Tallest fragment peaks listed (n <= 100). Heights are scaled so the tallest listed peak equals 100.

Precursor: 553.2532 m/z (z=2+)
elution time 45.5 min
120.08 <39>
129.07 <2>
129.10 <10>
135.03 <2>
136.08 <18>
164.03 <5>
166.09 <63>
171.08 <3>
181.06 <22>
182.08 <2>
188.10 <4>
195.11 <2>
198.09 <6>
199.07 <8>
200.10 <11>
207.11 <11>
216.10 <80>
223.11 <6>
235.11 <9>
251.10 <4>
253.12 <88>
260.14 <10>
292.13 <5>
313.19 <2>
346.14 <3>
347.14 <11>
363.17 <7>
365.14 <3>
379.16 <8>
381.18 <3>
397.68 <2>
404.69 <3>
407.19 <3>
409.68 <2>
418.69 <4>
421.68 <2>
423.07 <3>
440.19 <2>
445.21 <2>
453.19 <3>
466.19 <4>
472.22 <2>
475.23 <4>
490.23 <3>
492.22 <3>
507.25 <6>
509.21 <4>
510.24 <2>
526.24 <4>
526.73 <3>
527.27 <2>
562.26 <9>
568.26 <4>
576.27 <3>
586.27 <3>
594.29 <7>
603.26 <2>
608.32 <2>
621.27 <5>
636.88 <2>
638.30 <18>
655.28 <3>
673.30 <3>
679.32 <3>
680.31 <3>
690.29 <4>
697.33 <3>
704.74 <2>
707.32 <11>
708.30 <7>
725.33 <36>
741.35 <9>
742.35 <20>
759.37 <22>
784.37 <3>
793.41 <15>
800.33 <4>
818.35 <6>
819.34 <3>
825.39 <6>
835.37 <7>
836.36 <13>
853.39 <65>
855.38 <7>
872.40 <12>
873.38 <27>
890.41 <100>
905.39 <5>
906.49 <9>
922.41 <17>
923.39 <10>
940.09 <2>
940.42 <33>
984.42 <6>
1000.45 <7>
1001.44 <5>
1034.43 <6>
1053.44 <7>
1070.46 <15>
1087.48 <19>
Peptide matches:
1. SQMKSYQSF [almost certain, 99%]
PTMs: none
Elemental formula: C48H72N12O16S
Monoisotopic mass: 1104.4910 Da
Intensity explained: 71%
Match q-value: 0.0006
Protein: General transcription factor 3C polypeptide 1 (GTF3C1, Q12789)
Taxon: Homo sapiens
Precursor neutral mass: 1104.492 Da
Fragment annotation: 166.09 -> y_1+ | 253.12 -> y_2+ | 381.18 -> y_3+ | 759.37 -> y_6+ | 890.41 -> y_7+ | 216.10 -> b_2+ | 347.14 -> b_3+ | 475.23 -> b_4+ | 562.26 -> b_5+ | 725.33 -> b_6+ | 363.17 -> b_6++ | 853.39 -> b_7+ | 940.42 -> b_8+ | 235.11 -> y_2-H2O+ | 741.35 -> y_6-H2O+ | 872.40 -> y_7-H2O+ | 873.38 -> y_7-NH3+ | 1000.45 -> y_8-H2O+ | 1001.44 -> y_8-NH3+ | 198.09 -> b_2-H2O+ | 199.07 -> b_2-NH3+ | 707.32 -> b_6-H2O+ | 708.30 -> b_6-NH3+ | 835.37 -> b_7-H2O+ | 836.36 -> b_7-NH3+ | 418.69 -> b_7-NH3++ | 922.41 -> b_8-H2O+ | 923.39 -> b_8-NH3+ | 188.10 -> a_2+ | 697.33 -> a_6+ | 825.39 -> a_7+ | 223.11 -> int. SY-CO | 251.10 -> int. SY | 260.14 -> int. MK | 292.13 -> int. YQ | 379.16 -> int. SYQ | 466.19 -> int. SYQS | 507.25 -> int. KSYQ | 510.24 -> int. MKSY | 120.08 -> immonium F | 136.08 -> immonium Y
Apparently also in the isolation window: AQLPKPTSTY, charge 2, m/z 553.30; its peaks: 182.08 -> y_1+ | 200.10 -> b_2+ | 313.19 -> b_3+ | 568.26 -> y_5+ | 793.41 -> y_7+ | 906.49 -> y_8+

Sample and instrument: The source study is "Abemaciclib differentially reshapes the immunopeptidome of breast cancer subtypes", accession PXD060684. The biological material was derived from Homo sapiens. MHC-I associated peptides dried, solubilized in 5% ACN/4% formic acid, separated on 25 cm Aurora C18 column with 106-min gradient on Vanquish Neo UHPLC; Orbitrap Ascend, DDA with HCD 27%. Conditions of this sample: strain: CAMA-1; material: cell line; health: breast adenocarcinoma (HR+); treatment: abemaciclib. Proteolytic digestion was not part of the sample preparation. The instrument in this experiment was LTQ FT.